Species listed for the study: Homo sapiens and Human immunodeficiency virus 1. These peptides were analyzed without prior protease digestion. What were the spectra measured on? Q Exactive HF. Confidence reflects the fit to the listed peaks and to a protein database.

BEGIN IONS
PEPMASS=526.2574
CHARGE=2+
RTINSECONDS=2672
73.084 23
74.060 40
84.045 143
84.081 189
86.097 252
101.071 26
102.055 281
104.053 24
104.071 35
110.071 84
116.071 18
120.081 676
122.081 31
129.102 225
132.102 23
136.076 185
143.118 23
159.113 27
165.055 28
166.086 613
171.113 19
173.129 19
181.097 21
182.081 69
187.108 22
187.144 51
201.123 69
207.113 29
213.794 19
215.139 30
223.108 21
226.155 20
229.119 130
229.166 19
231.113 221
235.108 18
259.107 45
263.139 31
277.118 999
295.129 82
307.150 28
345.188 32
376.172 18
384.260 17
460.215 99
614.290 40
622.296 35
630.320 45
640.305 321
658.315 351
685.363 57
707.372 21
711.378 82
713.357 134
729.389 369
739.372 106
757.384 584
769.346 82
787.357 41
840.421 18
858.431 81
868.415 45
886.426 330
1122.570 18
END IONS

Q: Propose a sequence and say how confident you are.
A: STRDPTVEF (99%)

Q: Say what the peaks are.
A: imm(T) (74.060), imm(E-H2O) (84.045), imm(E) (102.055), imm(F) (120.081), y1 (166.086), internal-TV-CO (173.129), internal-TV (201.123), internal-VE (229.119), y2-H2O (277.118), y2 (295.129), b3 (345.188), b4 (460.215), a6 (630.320), b6-H2O (640.305), b6 (658.315), a7 (729.389), b7-H2O (739.372), b7 (757.384), a8 (858.431), b8-H2O (868.415), b8 (886.426)

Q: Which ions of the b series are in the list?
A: b3, b4, b6, b7 and b8.

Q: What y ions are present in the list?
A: y1 and y2.

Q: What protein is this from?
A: Cytoplasmic dynein 1 heavy chain 1 (DYNC1H1, Q14204, Homo sapiens), residues 3680 to 3688.

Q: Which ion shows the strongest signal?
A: Assignment for m/z 277.118: y2-H2O, i.e. the last 2 residues (EF), charge 1+ after loss of water.